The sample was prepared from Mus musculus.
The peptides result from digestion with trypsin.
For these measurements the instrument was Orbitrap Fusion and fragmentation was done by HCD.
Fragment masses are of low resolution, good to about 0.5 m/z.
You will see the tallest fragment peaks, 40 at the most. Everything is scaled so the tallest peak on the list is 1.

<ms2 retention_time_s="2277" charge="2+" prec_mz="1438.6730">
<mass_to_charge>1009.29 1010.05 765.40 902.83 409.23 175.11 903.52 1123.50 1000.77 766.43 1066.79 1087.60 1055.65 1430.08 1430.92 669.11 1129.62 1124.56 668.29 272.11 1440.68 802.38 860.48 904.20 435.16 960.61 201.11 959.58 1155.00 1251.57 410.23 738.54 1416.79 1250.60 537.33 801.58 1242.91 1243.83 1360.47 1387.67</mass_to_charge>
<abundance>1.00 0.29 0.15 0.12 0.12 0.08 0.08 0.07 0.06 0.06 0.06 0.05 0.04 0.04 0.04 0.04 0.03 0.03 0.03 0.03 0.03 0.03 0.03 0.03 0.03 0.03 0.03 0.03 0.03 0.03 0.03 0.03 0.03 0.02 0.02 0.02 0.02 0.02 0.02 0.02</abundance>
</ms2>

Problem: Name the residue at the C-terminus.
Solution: Arginine (R).

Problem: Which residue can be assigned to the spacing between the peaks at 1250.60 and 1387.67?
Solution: With a residue mass of 137.06, histidine (H) matches the gap of 137.07.

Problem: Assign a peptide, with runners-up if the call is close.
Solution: TVAYFYDPDVGNFHYGAGHPMKPHR
Estimated probability: 0.99

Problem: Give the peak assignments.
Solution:
y1 175.11
y3 409.23
y4 537.33
y5 668.29
y6 765.40
y8 959.58
y10 1087.60
y11 1250.60
y12 1387.67
y16(2+) 902.83
y17(2+) 960.61
y18(2+) 1009.29
b2 201.11
b3 272.11
b4 435.16
b7 860.48
y3 13C 410.23
y6 13C 766.43